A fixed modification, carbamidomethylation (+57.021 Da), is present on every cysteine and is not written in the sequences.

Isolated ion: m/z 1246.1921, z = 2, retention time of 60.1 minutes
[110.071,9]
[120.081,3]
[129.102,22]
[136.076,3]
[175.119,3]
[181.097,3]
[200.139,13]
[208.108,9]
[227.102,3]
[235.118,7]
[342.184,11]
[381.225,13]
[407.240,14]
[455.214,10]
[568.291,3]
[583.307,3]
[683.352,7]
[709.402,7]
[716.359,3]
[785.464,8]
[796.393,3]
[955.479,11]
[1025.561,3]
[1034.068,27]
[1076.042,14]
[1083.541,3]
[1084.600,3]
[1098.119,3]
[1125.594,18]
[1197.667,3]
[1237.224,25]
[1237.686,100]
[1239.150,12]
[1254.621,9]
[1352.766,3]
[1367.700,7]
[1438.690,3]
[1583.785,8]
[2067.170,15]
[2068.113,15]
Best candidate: QPAKPPSSYIALITMAILQSPHK
How sure: 0.60
Close rivals: none close
Peak assignments:
[110.071,9] = immonium H
[120.081,3] = unassigned
[129.102,22] = y1-H2O
[136.076,3] = immonium Y
[175.119,3] = unassigned
[181.097,3] = unassigned
[200.139,13] = internal-AK
[208.108,9] = b2-H2O
[227.102,3] = unassigned
[235.118,7] = internal-PH
[342.184,11] = unassigned
[381.225,13] = y3
[407.240,14] = b4-H2O
[455.214,10] = unassigned
[568.291,3] = unassigned
[583.307,3] = unassigned
[683.352,7] = unassigned
[709.402,7] = y6
[716.359,3] = unassigned
[785.464,8] = unassigned
[796.393,3] = unassigned
[955.479,11] = unassigned
[1025.561,3] = y19-NH3(2+)
[1034.068,27] = y19(2+)
[1076.042,14] = unassigned
[1083.541,3] = unassigned
[1084.600,3] = unassigned
[1098.119,3] = y20(2+)
[1125.594,18] = y10
[1197.667,3] = unassigned
[1237.224,25] = unassigned
[1237.686,100] = prec-NH3(2+)
[1239.150,12] = unassigned
[1254.621,9] = unassigned
[1352.766,3] = unassigned
[1367.700,7] = unassigned
[1438.690,3] = unassigned
[1583.785,8] = unassigned
[2067.170,15] = y19
[2068.113,15] = unassigned

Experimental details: Sampled organism(s): Homo sapiens. Protease used: trypsin. Fragmentation: HCD.